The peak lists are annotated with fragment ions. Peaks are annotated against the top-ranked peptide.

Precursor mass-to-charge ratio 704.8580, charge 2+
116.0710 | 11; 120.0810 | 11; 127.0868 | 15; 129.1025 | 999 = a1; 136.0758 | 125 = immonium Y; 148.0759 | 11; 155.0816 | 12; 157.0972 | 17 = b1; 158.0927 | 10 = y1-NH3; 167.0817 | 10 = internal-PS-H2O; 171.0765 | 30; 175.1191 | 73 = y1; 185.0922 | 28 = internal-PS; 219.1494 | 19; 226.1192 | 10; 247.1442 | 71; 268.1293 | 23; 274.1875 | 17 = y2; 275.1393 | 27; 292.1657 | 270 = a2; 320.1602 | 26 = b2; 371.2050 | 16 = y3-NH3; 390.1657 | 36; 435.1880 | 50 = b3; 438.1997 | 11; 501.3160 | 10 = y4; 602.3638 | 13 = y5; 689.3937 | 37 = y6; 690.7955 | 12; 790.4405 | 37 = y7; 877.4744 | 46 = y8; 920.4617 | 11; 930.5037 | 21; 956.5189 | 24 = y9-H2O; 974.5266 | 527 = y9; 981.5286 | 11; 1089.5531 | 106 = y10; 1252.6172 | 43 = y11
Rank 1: (+57.02)-VYDPSTSTLNVR (0.90)
Mass error: +1.4 ppm; Backbone bonds with an ion: 10 of 11; Protein match: Collagen alpha-1(XII) chain (COL12A1, A0A3Q2HPX3); Measured neutral mass: 1407.701 Da; Residues whose order the peaks leave open: L9-N10

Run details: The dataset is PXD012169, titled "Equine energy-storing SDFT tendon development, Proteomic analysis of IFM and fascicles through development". The sample was obtained from Equus caballus. Sample details: material: superficial digital flexor tendon fascicles; time: 0 days (not weight-bearing). Proteolytic enzyme: trypsin. MS/MS acquired on Q Exactive.